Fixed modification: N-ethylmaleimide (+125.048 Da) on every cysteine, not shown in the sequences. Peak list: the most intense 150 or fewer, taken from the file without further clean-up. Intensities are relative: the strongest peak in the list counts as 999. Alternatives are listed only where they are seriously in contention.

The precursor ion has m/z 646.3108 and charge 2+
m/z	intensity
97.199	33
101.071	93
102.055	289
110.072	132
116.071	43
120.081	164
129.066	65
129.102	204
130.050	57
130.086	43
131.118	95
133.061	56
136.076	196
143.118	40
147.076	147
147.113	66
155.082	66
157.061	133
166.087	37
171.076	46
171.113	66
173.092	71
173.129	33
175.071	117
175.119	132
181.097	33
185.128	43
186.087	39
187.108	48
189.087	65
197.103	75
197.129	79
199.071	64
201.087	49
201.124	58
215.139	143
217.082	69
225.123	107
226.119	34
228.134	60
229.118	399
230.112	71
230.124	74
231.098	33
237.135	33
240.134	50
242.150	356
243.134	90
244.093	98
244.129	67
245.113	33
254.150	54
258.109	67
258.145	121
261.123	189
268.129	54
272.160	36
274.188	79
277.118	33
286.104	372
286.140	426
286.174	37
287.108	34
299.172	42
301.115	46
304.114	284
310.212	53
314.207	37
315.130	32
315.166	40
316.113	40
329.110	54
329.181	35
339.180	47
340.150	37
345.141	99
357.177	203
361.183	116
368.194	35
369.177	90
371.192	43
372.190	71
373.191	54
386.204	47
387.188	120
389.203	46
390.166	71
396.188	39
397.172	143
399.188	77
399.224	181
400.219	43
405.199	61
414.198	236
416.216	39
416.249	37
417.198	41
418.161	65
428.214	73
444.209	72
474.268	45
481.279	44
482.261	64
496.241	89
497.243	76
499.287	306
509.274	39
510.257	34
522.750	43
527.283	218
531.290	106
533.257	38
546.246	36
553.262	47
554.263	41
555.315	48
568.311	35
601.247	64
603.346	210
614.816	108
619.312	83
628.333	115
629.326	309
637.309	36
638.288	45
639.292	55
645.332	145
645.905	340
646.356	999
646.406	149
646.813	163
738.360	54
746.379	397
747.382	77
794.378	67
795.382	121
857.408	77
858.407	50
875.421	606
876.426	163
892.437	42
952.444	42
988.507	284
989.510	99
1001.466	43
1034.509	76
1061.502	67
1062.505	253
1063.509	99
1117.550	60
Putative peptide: SSEIETNGLGER (firm)
Elemental formula: C51H86N16O23
Calculated monoisotopic mass: 1290.6052 Da
Backbone bonds with an ion: 8 of 11
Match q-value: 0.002
Protein match: Protein disulfide-isomerase (pdi-3, G5ED07)
Position in protein: 297-308
Neutral mass: 1290.607 Da
Termini: one end was not made by the enzyme
Order not fixed by the main ion series: T6-N7, G10-E11
Identified fragments:
y8: 875.421
y7: 746.379
b3-H2O: 286.104
imm. E: 102.055
b3: 304.114
y9: 988.507
int(GLGE): 357.177
y8 M+1: 876.426
a2: 147.076
b2-H2O: 157.061
y1: 175.119
b2: 175.071
y3: 361.183
y5: 531.290
int(ETN): 345.141
y9 M+1: 989.510
y7 M+1: 747.382
y8-H2O: 857.408
b4-H2O: 399.188
int(GLG): 228.134
y10: 1117.550
y8-H2O M+1: 858.407
int(TNGL): 386.204
a4: 389.203
y4: 474.268
b4: 417.198
precursor-H2O++: 637.309
b5: 546.246
b3-H2O M+1: 287.108

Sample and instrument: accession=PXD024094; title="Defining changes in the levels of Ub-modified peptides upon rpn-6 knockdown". Organism(s): Caenorhabditis elegans. Study of how proteasome loss changes ubiquitinated peptides in young adult Caenorhabditis elegans. Day-5 adult worms were fed control vector RNAi or rpn-6 RNAi, and diGly-modified peptides were enriched and quantified label-free. Experimental condition: material: whole worms; genotype: wild type; time: day 5 of adulthood; extract: diGly (K-ε-GG) peptide enrichment; treatment: vector RNAi (control). Digestion enzyme: trypsin. The mass spectrometer used was Q Exactive HF, with HCD as the fragmentation method.